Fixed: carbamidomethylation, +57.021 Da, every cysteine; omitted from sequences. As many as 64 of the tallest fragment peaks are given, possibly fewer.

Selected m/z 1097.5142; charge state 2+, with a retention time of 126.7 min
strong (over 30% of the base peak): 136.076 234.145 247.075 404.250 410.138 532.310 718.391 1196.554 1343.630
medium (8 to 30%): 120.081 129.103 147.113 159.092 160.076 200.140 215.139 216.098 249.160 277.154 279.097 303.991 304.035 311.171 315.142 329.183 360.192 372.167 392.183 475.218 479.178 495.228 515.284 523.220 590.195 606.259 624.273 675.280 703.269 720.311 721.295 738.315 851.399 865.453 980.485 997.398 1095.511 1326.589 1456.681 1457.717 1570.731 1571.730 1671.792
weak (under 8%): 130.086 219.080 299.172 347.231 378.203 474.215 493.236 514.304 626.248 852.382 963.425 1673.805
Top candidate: MDYLTNIFTDDFWQGISK - 99%
Modifications: none
Chemical formula: C101H144N22O31S
Theoretical neutral mass: 2193.0089 Da
Cleavages seen: 16 of 17
Organism: Helicobacter cinaedi
Precursor neutral mass: 2193.014 Da
Annotation:
- immonium F, 120.08
- y1-H2O, 129.10
- y1-NH3, 130.09
- immonium Y, 136.08
- y1, 147.11
- immonium W, 159.09
- internal LT, 215.14
- internal TN, 216.10
- a2, 219.08
- y2, 234.15
- b2, 247.08
- internal YL-CO, 249.16
- internal YL, 277.15
- internal DY, 279.10
- internal QGI, 299.17
- internal LTN-H2O, 311.17
- internal LTN, 329.18
- y3, 347.23
- internal YLT-H2O, 360.19
- internal WQG, 372.17
- internal YLT, 378.20
- internal DYL, 392.18
- y4, 404.25
- b3, 410.14
- internal FTDD, 479.18
- a4, 495.23
- y5-H2O, 514.30
- y5-NH3, 515.28
- b4, 523.22
- y5, 532.31
- b5-H2O, 606.26
- b5, 624.27
- y6, 718.39
- b6-H2O, 720.31
- b6-NH3, 721.30
- b6, 738.32
- b7, 851.40
- y7, 865.45
- y8, 980.49
- y9, 1095.51
- y10, 1196.55
- y11-NH3, 1326.59
- y11, 1343.63
- y14, 1671.79

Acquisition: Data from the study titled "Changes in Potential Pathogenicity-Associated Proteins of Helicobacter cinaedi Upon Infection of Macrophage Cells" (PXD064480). Organism(s): Helicobacter cinaedi CCUG 18818 = ATCC BAA-847. Sample details: strain: ATCC BAA-847. Digestion protease: trypsin. MS instrument: Q Exactive HF.